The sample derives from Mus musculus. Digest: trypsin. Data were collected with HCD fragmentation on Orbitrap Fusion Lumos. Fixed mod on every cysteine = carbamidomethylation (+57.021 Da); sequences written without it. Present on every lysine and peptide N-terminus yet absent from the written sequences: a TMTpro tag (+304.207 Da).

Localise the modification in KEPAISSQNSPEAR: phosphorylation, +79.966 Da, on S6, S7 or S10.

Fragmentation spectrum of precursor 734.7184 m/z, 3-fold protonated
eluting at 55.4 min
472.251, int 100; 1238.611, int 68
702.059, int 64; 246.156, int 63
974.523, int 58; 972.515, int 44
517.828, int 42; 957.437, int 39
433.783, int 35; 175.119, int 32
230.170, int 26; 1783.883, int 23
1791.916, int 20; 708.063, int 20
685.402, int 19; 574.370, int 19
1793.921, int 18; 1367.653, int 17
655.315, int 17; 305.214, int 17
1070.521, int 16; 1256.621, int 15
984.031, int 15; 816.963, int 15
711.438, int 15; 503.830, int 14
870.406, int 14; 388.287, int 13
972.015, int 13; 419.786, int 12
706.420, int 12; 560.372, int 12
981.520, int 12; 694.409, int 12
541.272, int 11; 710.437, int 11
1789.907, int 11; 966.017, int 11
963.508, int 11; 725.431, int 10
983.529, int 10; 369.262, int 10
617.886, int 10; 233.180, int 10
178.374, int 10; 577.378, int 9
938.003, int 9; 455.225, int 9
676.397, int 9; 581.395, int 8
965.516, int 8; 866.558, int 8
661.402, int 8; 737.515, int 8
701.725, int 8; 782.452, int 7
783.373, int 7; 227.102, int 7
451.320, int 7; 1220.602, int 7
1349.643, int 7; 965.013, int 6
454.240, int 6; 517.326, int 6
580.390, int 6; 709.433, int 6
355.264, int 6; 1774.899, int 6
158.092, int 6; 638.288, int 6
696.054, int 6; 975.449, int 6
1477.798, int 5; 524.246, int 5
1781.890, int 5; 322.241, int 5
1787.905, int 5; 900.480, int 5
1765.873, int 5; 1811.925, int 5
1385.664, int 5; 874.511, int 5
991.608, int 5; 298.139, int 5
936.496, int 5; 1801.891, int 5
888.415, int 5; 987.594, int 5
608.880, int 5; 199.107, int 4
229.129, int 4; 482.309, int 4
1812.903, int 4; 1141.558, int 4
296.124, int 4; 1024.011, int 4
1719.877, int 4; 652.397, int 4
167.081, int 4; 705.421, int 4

Checked against b7^2 at 661.402, b8^2 at 725.431 and b9^2 at 782.452: S10 fits, no fit for S7. Judged by b6^2 at 617.886, b7^2 at 661.402 and b8^2 at 725.431, the fit is to S10 and not to S6. The residue carrying it is S10: KEPAISSQNS(ph)PEAR.

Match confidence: 99%
Peak labels:
- y1-NH3, 158.092
- y1, 175.119
- int. EP-CO, 199.107
- int. EP, 227.102
- y2-NH3, 229.129
- y2, 246.156
- int. EPA, 298.139
- tag ion, 305.214
- b1^2, 369.262
- b2^2, 433.783
- y4-H2O, 454.240
- y4-NH3, 455.225
- y4, 472.251
- b3^2, 482.309
- b4^2, 517.828
- y5-H3PO4, 541.272
- b5^2, 574.370
- b6-H2O^2, 608.880
- b6^2, 617.886
- b7-H2O^2, 652.397
- y6-H3PO4, 655.315
- b7^2, 661.402
- precursor-H3PO4^3, 702.059
- b8^2, 725.431
- b1, 737.515
- b9^2, 782.452
- y7-H3PO4, 783.373
- b10-H3PO4^2, 816.963
- b2, 866.558
- y8-H3PO4, 870.406
- y9-H3PO4, 957.437
- y10-H3PO4, 1070.521
- y11-H3PO4, 1141.558
- y12-H3PO4, 1238.611
- y13-H3PO4, 1367.653